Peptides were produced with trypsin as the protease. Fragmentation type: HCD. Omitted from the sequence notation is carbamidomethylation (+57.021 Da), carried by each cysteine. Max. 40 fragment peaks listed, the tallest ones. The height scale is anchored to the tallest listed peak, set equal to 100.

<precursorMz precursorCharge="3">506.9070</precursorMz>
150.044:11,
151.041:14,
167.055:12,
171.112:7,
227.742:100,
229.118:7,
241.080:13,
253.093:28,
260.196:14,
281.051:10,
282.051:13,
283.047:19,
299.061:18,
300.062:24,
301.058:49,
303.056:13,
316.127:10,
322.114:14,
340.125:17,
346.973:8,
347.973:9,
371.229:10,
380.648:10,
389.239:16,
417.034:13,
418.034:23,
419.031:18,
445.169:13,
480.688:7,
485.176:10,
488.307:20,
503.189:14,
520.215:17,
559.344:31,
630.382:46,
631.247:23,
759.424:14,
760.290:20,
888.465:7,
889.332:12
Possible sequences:
1. DHSYQEEAAVELK, 0.99
Modified residues: none | Chemical formula: C65H99N17O25 | Calculated monoisotopic mass: 1517.6998 Da | Explained intensity: 48% | Bonds covered: 10 of 12 | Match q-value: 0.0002 | Neutral mass: 1517.699 Da
Peaks accounted for:
630.382: y6
559.344: y5
253.093: b2
631.247: b5
488.307: y4
760.290: b6
340.125: b3
389.239: y3
322.114: b3-18
759.424: y7
503.189: b4
260.196: y2
445.169: b7^2
889.332: b7
485.176: b4-18
316.127: b5^2
380.648: b6^2
371.229: y3-18
171.112: int(AV)
888.465: y8
480.688: b8^2
229.118: int(VE)